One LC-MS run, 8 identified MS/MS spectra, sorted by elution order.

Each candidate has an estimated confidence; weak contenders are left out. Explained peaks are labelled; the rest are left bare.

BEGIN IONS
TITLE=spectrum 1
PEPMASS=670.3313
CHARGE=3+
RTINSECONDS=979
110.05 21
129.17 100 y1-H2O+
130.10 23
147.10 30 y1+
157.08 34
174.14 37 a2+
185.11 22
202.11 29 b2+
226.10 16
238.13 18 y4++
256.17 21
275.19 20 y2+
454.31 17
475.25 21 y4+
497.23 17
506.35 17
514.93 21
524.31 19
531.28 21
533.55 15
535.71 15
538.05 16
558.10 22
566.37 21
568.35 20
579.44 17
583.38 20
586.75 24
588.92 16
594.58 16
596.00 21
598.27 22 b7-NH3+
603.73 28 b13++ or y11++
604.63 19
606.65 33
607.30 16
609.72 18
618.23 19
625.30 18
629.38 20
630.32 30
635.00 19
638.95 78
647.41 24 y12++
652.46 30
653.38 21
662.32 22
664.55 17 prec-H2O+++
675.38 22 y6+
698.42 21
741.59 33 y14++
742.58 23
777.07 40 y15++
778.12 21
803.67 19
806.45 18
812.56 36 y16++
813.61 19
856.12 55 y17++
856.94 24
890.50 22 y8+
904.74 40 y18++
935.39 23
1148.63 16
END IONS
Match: NSPSAASTSSNDSKAETVKK, 99%
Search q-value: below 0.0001
Protein's organism: Mus musculus
Observed mass: 2007.972 Da
Residues the ladder does not order: N1-S2, S7-T8, S9-D12, S13-K14, A15-E16, T17-V18

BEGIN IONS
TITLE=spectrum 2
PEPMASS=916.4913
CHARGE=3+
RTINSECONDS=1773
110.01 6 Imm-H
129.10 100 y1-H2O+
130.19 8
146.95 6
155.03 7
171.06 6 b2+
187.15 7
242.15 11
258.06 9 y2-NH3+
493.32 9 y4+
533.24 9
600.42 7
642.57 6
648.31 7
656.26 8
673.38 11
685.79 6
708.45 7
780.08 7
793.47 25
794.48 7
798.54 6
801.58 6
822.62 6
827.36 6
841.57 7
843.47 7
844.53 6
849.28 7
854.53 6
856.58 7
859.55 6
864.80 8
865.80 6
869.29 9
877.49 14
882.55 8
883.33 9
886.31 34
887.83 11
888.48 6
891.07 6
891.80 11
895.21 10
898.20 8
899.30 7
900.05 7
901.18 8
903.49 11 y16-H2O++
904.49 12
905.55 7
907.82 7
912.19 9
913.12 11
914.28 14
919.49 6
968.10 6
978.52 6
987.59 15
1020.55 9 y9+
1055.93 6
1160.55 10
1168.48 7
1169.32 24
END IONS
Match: LGIKPESAQPHRPTTNPNTSKFAQK, 90%
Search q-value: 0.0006
Observed mass: 2746.452 Da
Residues the ladder does not order: L1-G2, I3-N16, P17-K21, F22-K25

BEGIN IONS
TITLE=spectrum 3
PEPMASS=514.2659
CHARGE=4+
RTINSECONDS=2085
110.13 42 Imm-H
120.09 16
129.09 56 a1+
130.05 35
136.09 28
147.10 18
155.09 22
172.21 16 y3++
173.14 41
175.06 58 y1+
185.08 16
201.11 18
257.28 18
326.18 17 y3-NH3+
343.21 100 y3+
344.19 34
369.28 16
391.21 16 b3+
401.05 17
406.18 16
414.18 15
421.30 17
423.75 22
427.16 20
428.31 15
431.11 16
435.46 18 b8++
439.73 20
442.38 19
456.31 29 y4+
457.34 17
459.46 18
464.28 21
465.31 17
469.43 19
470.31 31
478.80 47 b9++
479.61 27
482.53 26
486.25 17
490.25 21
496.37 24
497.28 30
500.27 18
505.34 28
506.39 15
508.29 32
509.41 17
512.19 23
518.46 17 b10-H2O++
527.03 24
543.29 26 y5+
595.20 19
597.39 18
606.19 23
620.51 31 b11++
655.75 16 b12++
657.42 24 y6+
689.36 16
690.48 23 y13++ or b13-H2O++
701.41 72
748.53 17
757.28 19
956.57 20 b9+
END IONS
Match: RPHGNLGHSPWASNSIPAR, 99%
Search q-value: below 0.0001
Protein's organism: Mus musculus
Observed mass: 2053.034 Da
Residues the ladder does not order: R1-H3, G4-H8, P10-W11, P17-A18

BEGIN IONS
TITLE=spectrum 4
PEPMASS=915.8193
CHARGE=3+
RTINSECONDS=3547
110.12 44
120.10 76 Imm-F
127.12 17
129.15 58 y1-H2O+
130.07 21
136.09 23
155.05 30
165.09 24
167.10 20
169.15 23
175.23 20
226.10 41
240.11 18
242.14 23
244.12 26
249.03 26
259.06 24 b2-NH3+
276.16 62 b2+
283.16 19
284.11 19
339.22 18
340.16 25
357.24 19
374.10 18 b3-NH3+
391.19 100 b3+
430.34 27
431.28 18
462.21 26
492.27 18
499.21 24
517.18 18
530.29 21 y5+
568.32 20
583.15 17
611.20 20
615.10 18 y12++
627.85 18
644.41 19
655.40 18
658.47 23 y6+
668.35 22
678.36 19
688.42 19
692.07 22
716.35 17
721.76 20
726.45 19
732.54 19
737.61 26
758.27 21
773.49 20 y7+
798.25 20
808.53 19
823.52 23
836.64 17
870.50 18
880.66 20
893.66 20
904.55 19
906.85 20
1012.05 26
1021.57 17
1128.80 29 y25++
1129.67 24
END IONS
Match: FQDVPSAGGESVAGGGTVATALDKVVGKK, 90%
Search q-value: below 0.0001
Protein's organism: Mus musculus
Observed mass: 2744.436 Da
Residues the ladder does not order: F1-Q2, P5-T17, V18-L22, V25-K29

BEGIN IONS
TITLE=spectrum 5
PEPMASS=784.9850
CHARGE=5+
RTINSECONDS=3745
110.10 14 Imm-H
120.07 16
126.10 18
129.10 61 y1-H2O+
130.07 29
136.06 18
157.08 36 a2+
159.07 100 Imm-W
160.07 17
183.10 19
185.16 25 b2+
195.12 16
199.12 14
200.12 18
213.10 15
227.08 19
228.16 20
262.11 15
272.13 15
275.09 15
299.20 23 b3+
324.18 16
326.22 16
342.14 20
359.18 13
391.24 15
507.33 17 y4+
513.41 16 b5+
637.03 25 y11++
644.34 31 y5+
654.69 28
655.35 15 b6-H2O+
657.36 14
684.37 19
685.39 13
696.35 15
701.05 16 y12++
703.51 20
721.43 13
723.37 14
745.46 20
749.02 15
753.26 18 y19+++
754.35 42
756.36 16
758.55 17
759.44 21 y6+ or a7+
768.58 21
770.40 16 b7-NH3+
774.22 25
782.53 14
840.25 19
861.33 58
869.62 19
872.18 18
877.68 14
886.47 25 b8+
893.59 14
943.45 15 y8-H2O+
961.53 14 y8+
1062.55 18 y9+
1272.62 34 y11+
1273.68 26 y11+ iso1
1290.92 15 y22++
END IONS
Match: ALNLTC(cam)NVWGDPPPEVSWLKNEKPLTSDDHC(cam)SLK, 90%
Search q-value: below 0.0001
Protein's organism: Mus musculus
Observed mass: 3919.889 Da
Residues the ladder does not order: A1-L2, L4-T5, C6-V8, W9-P12, P13-E15, V16-E22, P24-L25, S27-D29, C31-K34

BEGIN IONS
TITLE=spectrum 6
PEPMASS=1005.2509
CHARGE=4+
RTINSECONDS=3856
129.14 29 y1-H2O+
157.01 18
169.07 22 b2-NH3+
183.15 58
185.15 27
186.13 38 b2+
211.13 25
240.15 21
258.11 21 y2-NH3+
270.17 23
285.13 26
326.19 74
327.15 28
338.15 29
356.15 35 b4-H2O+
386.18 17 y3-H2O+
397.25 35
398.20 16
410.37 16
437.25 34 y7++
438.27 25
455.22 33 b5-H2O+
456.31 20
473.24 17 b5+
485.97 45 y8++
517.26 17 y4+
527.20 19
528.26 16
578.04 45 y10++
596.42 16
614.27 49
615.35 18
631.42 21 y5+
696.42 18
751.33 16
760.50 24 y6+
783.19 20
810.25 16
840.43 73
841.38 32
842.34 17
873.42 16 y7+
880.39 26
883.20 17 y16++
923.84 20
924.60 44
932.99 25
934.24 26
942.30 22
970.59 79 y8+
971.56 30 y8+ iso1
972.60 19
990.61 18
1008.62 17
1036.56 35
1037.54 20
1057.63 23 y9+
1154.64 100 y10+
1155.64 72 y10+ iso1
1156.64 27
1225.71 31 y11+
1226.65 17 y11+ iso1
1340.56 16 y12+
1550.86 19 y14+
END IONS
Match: GQSTVPPC(cam)TASPEPVKAAEQMSTLPIDAPSPLENLEQK, 90%
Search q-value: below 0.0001
Protein's organism: Mus musculus
Observed mass: 4016.974 Da
Residues the ladder does not order: G1-Q2, S3-V5, P6-S22, T23-L24, P25-I26, L35-K38

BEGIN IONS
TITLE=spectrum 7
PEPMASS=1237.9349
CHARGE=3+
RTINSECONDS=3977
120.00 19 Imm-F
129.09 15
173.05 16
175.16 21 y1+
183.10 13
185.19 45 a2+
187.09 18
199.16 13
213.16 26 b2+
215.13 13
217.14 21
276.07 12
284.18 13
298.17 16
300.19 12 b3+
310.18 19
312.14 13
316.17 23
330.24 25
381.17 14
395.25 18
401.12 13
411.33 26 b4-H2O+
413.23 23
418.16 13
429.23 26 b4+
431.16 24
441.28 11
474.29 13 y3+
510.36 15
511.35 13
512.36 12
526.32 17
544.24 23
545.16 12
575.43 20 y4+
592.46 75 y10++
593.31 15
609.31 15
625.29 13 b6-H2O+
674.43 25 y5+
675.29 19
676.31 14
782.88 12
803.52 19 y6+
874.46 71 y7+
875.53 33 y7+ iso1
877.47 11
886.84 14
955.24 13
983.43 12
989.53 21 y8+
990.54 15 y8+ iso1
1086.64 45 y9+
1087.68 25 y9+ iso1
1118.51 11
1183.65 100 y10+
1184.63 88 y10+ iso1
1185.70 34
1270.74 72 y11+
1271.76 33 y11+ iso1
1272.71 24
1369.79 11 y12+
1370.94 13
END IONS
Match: LVSELTPLTVHEGDDATFQC(cam)EVSPPDAEVTWLR, 90%
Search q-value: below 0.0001
Protein's organism: Mus musculus
Observed mass: 3710.783 Da
Residues the ladder does not order: L1-V2, L5-E21, W31-L32

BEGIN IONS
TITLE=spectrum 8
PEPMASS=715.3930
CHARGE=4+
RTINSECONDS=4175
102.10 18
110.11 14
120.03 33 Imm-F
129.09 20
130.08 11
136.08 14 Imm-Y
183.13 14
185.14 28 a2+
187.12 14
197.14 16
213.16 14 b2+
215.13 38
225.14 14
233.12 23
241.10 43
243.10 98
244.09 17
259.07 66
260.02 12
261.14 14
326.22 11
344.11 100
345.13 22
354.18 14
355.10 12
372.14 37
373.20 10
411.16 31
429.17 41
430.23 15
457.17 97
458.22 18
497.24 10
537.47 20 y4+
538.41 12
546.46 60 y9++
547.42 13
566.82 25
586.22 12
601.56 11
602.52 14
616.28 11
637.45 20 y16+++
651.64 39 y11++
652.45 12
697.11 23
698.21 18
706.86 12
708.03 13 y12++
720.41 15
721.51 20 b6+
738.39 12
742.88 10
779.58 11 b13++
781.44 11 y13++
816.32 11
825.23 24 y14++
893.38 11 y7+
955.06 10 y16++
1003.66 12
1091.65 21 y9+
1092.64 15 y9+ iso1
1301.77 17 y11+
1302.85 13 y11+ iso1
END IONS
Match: VIPYFTQTPYSFLPLPTIKDAYRK, 99%
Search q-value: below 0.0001
Protein's organism: Mus musculus
Observed mass: 2857.543 Da
Residues the ladder does not order: V1-I2, P3-T6, Q7-T8, P9-Y10, P14-L15, P16-T17, I18-D20, A21-K24

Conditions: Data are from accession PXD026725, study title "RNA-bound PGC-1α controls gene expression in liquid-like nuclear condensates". The sample is from Mus musculus. Proteins were subjected to digestion with trypsin. Fragment masses are of low resolution, good to about 0.5 m/z.